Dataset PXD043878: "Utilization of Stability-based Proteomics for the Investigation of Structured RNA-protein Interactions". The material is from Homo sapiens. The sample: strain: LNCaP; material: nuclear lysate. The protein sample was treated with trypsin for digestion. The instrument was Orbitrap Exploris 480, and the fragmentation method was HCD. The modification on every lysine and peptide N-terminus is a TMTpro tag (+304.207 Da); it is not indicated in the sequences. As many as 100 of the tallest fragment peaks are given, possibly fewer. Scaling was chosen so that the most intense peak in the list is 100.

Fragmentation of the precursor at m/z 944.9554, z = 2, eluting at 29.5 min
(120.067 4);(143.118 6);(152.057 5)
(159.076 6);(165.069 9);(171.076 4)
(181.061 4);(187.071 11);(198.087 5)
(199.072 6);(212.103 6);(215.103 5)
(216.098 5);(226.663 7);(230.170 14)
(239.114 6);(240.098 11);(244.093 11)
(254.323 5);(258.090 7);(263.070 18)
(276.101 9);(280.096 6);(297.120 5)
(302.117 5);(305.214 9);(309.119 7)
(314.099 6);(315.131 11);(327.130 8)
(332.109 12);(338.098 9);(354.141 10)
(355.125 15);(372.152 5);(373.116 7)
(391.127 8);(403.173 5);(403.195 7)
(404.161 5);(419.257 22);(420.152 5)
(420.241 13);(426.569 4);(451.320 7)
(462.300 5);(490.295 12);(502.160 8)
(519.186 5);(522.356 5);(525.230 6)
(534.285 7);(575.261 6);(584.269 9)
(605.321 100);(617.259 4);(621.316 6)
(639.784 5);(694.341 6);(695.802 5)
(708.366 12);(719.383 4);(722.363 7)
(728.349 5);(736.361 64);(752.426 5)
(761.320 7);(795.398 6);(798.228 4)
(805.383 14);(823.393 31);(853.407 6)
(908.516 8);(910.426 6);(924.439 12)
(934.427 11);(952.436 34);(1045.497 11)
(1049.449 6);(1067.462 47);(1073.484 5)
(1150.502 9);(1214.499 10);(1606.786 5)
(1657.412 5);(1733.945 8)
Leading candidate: DNSTMGYM[+15.9949]M[+15.9949]AK (prob. 0.90)
Mods: oxidation on M8 and oxidation on M9
Molecular formula: C66[13C]14H131N15[15N]4O26S3
Theoretical neutral mass: 1887.9026 Da
Error: -3.4 ppm
Intensity explained: 10%
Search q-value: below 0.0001
Annotated peaks: 420.241 = b1 | 1045.497 = a7 | 305.214 = whole tag | 722.363 = b4 | 451.320 = y1 | 534.285 = b2 | 910.426 = b6 | 853.407 = b5 | 621.316 = b3 | 1073.484 = b7 | 522.356 = y2 | 752.426 = y4-CH4SO